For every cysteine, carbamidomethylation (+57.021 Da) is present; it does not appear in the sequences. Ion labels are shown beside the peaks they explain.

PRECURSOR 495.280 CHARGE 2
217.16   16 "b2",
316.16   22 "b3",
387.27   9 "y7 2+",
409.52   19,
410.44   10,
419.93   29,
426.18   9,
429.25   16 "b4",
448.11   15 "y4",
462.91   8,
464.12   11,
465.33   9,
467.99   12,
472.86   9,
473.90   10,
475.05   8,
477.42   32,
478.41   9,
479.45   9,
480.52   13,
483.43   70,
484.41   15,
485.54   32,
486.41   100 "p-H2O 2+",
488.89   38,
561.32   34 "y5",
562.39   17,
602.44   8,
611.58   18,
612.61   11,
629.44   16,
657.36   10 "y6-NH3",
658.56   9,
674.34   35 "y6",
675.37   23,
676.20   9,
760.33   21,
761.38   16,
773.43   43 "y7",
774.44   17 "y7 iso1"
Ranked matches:
#1 TDVILTAEK	strong
Formula: C43H76N10O16
Theoretical neutral mass: 988.5441 Da
Matched intensity: 39%
Source protein: Uncharacterized protein (KP509_07G024100, A0A8T2UD74)
Protein's organism: Ceratopteris richardii
Observed mass: 988.545 Da
Order taken from the database: T1-D2, T6-K9

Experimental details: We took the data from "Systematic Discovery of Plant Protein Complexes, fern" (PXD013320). Sample: Ceratopteris richardii. Sample details: run type: fraction series; material: frond extract; extract: native extract, size exclusion chromatography. Digested with trypsin. Instrument = Orbitrap Fusion. MS2 resolution: low (0.5 m/z tolerance).